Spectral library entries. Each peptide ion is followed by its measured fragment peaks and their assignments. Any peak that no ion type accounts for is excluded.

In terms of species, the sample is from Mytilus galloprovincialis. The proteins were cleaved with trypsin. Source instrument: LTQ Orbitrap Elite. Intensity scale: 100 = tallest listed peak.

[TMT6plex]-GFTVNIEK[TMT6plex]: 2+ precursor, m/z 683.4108
```text
120.081=6.0 = imm F
230.170=100.0 = cleaved tag
259.196=6.6 = a1
287.192=30.1 = b1
376.275=36.6 = y1
406.265=22.3 = a2
434.260=30.2 = b2
505.319=28.5 = y2
507.313=13.1 = a3
535.308=41.3 = b3
618.402=14.4 = y3
634.377=34.8 = b4
720.424=13.4 = a5
732.445=18.6 = y4
748.418=56.5 = b5
831.514=9.8 = y5
833.512=9.3 = a6
861.502=12.8 = b6
990.544=20.3 = b7
```
Reliability: near certain

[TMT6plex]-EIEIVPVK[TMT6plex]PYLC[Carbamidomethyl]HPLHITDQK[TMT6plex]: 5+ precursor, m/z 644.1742
```text
102.054=3.0 = imm E
110.071=22.7 = imm H
223.154=4.3 = internal-LH-CO
230.170=24.5 = cleaved tag
235.118=4.2 = internal-HP
251.150=4.3 = internal-LH
348.202=7.1 = internal-HPL
359.213=11.9 = b1
374.207=3.1 = internal-PYL
376.274=11.5 = y1
472.297=12.7 = b2
487.307=3.6 = y2-NH3
504.334=17.8 = y2
554.385=18.7 = internal-PVK[TMT6plex]
573.344=9.4 = a3
601.339=100.0 = b3
619.361=13.6 = y3
686.425=9.5 = a4
714.423=64.4 = b4
720.407=31.0 = y4
813.493=20.0 = b5
833.492=16.4 = y5
970.552=11.8 = y6
1083.626=4.8 = y7
1180.688=19.4 = y8
```
Reliability: near certain

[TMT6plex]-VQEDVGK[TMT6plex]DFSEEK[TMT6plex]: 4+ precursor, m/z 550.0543
```text
102.054=22.1 = imm E
120.081=42.6 = imm F
230.170=73.3 = cleaved tag
329.240=24.1 = b1
376.276=64.9 = y1
457.296=34.9 = b2
505.317=48.4 = y2
530.314=22.7 = internal-GK[TMT6plex]D
634.361=18.4 = y3
701.368=100.0 = b4
721.390=16.4 = y4
```
Reliability: near certain